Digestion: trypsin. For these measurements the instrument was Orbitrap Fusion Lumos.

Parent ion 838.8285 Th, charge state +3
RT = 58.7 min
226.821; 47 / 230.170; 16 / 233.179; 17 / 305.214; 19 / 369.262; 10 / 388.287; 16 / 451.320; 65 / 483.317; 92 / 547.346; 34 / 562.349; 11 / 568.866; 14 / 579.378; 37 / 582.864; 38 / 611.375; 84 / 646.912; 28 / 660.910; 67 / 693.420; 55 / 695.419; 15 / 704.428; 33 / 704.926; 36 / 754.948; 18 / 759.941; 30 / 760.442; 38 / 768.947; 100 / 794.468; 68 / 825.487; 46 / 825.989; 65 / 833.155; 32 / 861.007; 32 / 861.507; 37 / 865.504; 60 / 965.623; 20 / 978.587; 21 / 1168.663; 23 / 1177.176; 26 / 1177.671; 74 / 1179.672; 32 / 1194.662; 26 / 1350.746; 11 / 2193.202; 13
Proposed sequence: [TMTpro]-K[TMTpro]LDQAGVSELATNQK[TMTpro] (firm)
Elemental formula: C91[13C]21H191N23[15N]6O34
Error: +0.1 ppm
Share of listed intensity explained: 78%
Backbone bonds with an ion: 13 of 14
Interpreted peaks:
226.821; 47 unassigned / 230.170; 16 unassigned / 233.179; 17 unassigned / 305.214; 19 intact tag / 369.262; 10 b1(2+) / 388.287; 16 unassigned / 451.320; 65 y1 / 483.317; 92 b3(2+) / 547.346; 34 b4(2+) / 562.349; 11 y2-NH3 / 568.866; 14 unassigned / 579.378; 37 y2 / 582.864; 38 b5(2+) / 611.375; 84 b6(2+) / 646.912; 28 unassigned / 660.910; 67 b7(2+) / 693.420; 55 y3 / 695.419; 15 b8-H2O(2+) / 704.428; 33 b8(2+) / 704.926; 36 b8(2+)+i / 754.948; 18 unassigned / 759.941; 30 b9-H2O(2+) / 760.442; 38 b9-H2O(2+)+i / 768.947; 100 b9(2+) / 794.468; 68 y4 / 825.487; 46 b10(2+) / 825.989; 65 b10(2+)+i / 833.155; 32 precursor-NH3(3+) / 861.007; 32 b11(2+) / 861.507; 37 b11(2+)+i / 865.504; 60 y5 / 965.623; 20 b3 / 978.587; 21 y6 / 1168.663; 23 unassigned / 1177.176; 26 unassigned / 1177.671; 74 unassigned / 1179.672; 32 unassigned / 1194.662; 26 y8 / 1350.746; 11 y10 / 2193.202; 13 unassigned